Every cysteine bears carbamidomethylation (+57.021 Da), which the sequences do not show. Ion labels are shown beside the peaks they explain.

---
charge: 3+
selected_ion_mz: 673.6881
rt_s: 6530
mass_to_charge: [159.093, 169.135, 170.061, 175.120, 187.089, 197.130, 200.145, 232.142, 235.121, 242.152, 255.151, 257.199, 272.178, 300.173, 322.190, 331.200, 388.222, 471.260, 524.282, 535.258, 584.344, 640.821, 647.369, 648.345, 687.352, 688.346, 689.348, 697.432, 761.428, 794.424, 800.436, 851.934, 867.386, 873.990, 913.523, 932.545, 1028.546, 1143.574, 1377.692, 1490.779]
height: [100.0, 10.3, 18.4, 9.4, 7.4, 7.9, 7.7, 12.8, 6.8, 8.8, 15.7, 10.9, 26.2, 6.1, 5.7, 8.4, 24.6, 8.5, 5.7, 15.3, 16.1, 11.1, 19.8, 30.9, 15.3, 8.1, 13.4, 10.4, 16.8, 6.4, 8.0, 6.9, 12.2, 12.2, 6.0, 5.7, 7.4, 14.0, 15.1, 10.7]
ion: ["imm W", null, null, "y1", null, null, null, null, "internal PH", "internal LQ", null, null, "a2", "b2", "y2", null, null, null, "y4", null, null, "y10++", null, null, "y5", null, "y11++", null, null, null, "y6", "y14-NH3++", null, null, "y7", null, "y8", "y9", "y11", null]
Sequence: WLQLTPHDDLIYTTFR 0.99
Elemental formula: C95H139N23O26
Error: +8.1 ppm
From protein: Polysaccharide biosynthesis domain-containing protein (A0A8R2R4C3)
Position in protein: 43-58
Organism: Bombyx mori
Residues whose order the peaks leave open: W1-L2, Q3-T5
Looks chimeric with: KKPVALLMHGLLGSADDWLLM(+15.99)GPSK/4 at m/z 674.12, with b2 at 257.199, y3 at 331.200, y4 at 388.222, y5 at 535.258, y6 at 648.345, y7 at 761.428

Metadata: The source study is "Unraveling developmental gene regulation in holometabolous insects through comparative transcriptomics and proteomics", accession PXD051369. The sample was sourced from Bombyx mori. Experimental condition: material: whole animal; time: egg, freshly laid (white); stage: egg. Protease used: trypsin. Setup: Orbitrap Exploris 480, HCD.